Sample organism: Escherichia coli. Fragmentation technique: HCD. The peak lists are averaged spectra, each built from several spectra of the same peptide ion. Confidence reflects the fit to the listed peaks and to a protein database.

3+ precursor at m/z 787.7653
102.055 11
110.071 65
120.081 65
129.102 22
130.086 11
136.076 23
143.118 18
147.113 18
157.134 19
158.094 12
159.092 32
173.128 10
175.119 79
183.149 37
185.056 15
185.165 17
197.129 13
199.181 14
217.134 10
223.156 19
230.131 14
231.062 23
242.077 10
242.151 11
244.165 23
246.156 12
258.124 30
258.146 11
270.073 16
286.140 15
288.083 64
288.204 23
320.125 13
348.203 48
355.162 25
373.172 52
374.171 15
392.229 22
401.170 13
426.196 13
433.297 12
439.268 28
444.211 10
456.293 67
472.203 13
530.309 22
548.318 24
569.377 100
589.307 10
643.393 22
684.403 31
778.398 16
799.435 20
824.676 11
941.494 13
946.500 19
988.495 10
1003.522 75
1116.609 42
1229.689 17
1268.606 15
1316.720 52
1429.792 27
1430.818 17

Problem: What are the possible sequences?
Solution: {"DN[+0.9840]GIAIPLHLSIIGFDDIPIAR": "99%"}

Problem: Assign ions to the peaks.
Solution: 110.071 = imm. H, 120.081 = imm. F, 158.094 = y1-NH3, 175.119 = y1, 231.062 = b2, 242.151 = internal GIA, 246.156 = y2, 270.073 = b3-H2O, 286.140 = internal N[+0.9840]GI, 288.083 = b3, 320.125 = internal GFD, 348.203 = internal PLH, 373.172 = a4, 374.171 = a4 M+1, 401.170 = b4, 439.268 = y4-NH3, 444.211 = a5, 456.293 = y4, 472.203 = b5, 548.318 = internal PLHLS, 569.377 = y5, 684.403 = y6, 778.398 = b8-NH3, 799.435 = y7, 946.500 = y8, 1003.522 = y9, 1116.609 = y10, 1229.689 = y11, 1316.720 = y12

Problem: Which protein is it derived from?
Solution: HTH-type transcriptional regulator GalS (galS, P25748), residues 258 to 279.

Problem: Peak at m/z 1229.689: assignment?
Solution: m/z 1229.689 corresponds to y11, i.e. the last 11 residues (IIGFDDIPIAR), charge 1+.

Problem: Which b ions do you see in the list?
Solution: b2, b3, b4 and b5.

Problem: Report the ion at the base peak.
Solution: The signal at m/z 569.377 corresponds to y5, namely the last 5 residues (IPIAR), charge 1+.